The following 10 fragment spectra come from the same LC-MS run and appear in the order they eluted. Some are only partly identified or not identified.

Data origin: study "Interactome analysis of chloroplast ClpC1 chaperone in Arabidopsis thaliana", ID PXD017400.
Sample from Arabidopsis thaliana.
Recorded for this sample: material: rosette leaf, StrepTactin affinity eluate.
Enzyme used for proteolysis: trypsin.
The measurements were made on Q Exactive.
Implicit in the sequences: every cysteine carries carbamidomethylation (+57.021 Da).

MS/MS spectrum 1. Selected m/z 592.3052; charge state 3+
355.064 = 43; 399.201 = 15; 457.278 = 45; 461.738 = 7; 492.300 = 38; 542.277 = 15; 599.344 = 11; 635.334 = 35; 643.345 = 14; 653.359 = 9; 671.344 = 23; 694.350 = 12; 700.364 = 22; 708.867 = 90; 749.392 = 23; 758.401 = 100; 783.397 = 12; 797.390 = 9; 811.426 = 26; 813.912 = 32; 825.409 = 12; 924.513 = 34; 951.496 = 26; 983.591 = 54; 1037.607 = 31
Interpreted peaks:
mz,ion
599.344,y5
635.334,y11++
708.867,y12++
758.401,y13++
700.364,y12-NH3++
749.392,y13-H2O++
813.912,y14-NH3++
Candidate sequences:
1. MQVFGVENRDTLTHK (85%)
Chemical formula: C76H123N23O24S
Theoretical neutral mass: 1773.8832 Da

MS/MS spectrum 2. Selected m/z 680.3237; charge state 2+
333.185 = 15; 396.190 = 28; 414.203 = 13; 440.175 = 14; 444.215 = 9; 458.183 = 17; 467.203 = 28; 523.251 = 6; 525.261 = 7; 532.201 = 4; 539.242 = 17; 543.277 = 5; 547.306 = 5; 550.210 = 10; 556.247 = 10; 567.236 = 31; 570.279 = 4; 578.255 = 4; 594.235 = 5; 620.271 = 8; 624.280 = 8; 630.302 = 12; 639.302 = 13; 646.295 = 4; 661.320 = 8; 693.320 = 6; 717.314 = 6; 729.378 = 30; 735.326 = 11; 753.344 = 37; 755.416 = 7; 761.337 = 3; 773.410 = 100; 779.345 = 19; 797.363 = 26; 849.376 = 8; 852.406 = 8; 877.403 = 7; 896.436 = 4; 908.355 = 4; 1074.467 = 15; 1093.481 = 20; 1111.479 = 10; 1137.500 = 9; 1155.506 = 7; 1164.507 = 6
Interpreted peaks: nothing assigned
Candidate sequences: no peptide assigned

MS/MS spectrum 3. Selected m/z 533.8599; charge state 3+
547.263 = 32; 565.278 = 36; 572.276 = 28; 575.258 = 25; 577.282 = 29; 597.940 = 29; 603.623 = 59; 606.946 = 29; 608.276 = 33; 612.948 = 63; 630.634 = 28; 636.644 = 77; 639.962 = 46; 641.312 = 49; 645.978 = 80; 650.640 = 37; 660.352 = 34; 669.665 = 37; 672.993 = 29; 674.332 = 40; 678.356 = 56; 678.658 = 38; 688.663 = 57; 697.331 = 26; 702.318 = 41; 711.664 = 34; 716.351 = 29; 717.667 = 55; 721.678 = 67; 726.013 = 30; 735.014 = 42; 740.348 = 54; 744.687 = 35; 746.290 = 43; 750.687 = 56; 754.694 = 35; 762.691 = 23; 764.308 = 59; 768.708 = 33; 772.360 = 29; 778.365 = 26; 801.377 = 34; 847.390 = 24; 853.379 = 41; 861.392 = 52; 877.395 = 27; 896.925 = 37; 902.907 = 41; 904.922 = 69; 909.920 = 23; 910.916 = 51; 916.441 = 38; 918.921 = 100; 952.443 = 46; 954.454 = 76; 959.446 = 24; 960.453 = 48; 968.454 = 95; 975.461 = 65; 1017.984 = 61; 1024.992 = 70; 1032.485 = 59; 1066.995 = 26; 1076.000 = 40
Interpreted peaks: nothing assigned
Candidate sequences: unidentified

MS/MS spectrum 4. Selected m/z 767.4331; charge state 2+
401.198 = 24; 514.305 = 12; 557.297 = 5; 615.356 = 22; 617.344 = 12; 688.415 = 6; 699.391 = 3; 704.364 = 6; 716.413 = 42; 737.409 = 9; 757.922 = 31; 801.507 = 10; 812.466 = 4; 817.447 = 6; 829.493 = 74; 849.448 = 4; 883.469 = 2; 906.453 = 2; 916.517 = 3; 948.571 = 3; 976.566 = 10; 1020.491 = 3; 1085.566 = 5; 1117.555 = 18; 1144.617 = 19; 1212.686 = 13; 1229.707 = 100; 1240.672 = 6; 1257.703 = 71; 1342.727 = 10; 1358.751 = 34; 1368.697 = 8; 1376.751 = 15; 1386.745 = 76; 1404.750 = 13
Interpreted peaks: nothing assigned
Candidate sequences: unidentified

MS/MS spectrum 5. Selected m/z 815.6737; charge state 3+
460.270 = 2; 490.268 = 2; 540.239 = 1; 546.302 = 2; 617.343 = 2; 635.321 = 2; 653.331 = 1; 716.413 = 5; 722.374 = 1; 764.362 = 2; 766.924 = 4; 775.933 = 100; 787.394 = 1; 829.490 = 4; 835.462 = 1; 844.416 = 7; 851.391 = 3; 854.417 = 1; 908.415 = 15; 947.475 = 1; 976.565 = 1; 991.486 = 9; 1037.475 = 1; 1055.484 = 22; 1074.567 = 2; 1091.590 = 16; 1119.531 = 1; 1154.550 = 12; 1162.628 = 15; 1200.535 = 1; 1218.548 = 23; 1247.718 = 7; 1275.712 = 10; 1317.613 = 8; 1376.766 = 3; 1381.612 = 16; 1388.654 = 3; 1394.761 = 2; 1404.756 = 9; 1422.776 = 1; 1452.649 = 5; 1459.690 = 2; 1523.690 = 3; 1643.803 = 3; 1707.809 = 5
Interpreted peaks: nothing assigned
Candidate sequences: no peptide assigned

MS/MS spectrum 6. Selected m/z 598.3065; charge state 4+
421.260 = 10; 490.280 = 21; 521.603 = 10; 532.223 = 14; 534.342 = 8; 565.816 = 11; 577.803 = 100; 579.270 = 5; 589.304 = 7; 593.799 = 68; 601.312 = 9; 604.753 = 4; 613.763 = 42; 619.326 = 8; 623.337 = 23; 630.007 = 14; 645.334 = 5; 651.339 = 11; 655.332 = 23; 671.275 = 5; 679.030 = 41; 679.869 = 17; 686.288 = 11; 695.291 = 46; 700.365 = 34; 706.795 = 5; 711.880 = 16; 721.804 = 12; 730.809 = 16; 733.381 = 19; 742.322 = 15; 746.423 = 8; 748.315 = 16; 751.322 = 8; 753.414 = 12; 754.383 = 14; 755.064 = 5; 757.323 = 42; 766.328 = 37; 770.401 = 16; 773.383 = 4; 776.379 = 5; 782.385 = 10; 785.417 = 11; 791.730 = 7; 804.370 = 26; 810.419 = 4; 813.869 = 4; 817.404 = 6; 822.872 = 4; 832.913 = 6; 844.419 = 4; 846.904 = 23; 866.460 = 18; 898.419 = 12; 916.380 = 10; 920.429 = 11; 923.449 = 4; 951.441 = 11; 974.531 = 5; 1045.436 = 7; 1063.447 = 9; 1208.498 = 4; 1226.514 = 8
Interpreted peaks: nothing assigned
Candidate sequences: unknown

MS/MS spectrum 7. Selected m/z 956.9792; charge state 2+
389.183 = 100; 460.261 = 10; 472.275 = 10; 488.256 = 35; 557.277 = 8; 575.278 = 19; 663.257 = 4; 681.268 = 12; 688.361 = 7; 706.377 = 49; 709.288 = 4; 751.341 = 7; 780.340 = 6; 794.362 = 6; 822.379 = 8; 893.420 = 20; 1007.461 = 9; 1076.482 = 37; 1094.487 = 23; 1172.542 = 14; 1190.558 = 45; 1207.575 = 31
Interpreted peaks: nothing assigned
Candidate sequences: unassigned

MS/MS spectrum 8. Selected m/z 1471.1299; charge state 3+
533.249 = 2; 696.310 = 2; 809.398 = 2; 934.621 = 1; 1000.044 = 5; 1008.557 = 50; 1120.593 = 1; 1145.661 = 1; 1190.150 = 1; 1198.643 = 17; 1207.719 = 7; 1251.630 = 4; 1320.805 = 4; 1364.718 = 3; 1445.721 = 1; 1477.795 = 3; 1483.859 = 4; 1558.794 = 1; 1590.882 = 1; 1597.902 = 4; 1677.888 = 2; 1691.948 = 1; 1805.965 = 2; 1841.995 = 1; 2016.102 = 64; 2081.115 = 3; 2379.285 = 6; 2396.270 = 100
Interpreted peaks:
mz,ion
2396.270,y19
1198.643,y19++
1477.795,y25++
1590.882,y27++
2016.102,b18
1008.557,b18++
1000.044,b18-NH3++
Candidate sequences:
1. (+42.01)-ARFPIAICLM(+15.99)LILVASSTIYEAQGVFLLRHYMNK(+42.01)FPK (35%)
2. (+42.01)-ARFPIAICLM(+15.99)LILVASSTIYEAQGVFLLRHYMNKFPK(+42.01) (25%)

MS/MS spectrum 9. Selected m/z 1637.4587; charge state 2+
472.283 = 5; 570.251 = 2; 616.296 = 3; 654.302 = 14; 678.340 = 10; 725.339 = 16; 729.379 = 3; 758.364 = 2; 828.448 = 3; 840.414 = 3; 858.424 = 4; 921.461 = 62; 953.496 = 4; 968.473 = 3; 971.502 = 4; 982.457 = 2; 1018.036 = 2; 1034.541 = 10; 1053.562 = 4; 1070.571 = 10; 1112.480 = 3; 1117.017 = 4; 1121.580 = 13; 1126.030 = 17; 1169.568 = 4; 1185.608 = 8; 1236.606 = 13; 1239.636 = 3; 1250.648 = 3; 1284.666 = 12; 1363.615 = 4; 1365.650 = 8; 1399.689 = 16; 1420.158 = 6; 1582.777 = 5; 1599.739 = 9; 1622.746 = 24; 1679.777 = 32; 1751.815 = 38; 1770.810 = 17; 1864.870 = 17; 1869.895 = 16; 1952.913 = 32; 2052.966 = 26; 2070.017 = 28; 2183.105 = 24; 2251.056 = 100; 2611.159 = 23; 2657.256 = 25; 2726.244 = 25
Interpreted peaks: nothing assigned
Candidate sequences: no confident match

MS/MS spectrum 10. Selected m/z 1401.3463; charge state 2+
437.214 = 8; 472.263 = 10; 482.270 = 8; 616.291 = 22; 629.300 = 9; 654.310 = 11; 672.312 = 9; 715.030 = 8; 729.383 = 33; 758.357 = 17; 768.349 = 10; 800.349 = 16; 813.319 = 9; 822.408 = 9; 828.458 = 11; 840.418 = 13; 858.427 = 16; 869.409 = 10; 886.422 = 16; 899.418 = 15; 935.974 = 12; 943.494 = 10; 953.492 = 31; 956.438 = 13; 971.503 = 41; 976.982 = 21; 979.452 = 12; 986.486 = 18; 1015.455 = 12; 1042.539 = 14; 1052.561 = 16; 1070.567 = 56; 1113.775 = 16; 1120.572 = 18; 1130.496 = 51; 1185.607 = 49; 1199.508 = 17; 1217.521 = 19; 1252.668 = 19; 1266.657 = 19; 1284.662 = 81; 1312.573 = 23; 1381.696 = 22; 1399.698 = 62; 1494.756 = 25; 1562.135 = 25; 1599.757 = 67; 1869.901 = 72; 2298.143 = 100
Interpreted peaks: nothing assigned
Candidate sequences: unknown